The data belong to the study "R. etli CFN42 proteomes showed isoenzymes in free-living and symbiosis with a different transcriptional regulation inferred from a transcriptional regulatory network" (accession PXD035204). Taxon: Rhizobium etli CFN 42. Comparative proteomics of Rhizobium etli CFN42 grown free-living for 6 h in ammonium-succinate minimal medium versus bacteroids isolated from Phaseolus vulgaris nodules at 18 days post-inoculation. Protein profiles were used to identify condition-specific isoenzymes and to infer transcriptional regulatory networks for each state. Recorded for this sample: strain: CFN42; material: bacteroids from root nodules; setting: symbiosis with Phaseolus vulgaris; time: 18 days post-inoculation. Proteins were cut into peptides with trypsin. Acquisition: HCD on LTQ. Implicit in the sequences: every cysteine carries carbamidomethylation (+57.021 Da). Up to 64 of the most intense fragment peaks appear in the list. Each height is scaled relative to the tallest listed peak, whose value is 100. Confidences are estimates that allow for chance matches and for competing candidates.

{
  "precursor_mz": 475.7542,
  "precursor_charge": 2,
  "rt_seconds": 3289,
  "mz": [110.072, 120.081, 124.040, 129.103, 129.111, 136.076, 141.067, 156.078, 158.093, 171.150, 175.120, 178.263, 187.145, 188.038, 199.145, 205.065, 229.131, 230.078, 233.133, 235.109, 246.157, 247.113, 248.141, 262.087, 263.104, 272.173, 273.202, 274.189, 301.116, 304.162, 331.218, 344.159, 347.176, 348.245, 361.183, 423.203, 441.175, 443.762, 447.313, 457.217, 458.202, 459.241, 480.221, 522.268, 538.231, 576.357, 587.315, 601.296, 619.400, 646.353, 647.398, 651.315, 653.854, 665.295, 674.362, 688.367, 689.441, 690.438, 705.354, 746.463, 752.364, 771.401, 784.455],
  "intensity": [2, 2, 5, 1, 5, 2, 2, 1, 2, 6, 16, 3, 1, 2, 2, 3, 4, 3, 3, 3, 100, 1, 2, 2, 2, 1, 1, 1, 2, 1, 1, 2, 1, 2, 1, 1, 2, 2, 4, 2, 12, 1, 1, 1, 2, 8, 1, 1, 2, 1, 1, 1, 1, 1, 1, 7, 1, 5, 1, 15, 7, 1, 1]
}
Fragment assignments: 175.12 [y1 +R]; 423.20 [y3 +TM(ox)]; 538.23 [y4 +D]; 651.32 [y5 +L]; 752.36 [y6 +T]; 199.15 [b2 +VV]; 158.09 [y1-17]; 587.32 [y5-64]; 688.37 [y6-64]; 171.15 [a2]
Sequence: VVTLDTM(ox)R (confidence 90%)
Modifications: oxidation on M7
Monoisotopic mass: 949.4903 Da
Matched intensity: 17%
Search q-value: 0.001
Organism: Rhizobium etli